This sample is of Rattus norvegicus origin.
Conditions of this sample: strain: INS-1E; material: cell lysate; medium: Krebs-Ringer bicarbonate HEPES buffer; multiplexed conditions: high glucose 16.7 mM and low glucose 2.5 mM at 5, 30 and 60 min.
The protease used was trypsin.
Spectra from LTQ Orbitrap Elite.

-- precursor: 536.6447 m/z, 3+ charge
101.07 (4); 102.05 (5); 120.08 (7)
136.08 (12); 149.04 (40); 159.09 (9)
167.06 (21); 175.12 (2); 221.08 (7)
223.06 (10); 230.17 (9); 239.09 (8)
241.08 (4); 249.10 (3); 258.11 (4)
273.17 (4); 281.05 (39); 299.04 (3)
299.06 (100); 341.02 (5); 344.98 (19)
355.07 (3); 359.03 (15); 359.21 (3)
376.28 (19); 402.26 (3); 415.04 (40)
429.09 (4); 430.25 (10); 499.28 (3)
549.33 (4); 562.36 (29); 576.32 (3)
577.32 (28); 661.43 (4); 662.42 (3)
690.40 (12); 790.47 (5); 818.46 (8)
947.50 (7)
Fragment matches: 376.28 (y1), 562.36 (y2), 790.47 (y4), 359.21 (b1), 430.25 (b2), 577.32 (b3), 690.40 (b4), 818.46 (b5), 947.50 (b6), 273.17 (y2-NH3^2), 402.26 (a2), 549.33 (a3), 101.07 (immonium Q), 102.05 (immonium E), 120.08 (immonium F), 159.09 (immonium W), 230.17 (tag ion)
Peptide call: [TMT6plex]-EAFLQEVWK[TMT6plex] (99%)
Modified residues: a TMT 6/10/11-plex tag on the N-terminus and a TMT 6/10/11-plex tag on K9 | Monoisotopic mass: 1606.9125 Da | Precursor mass error: -0.1 ppm | Cleavages seen: 8 of 8 | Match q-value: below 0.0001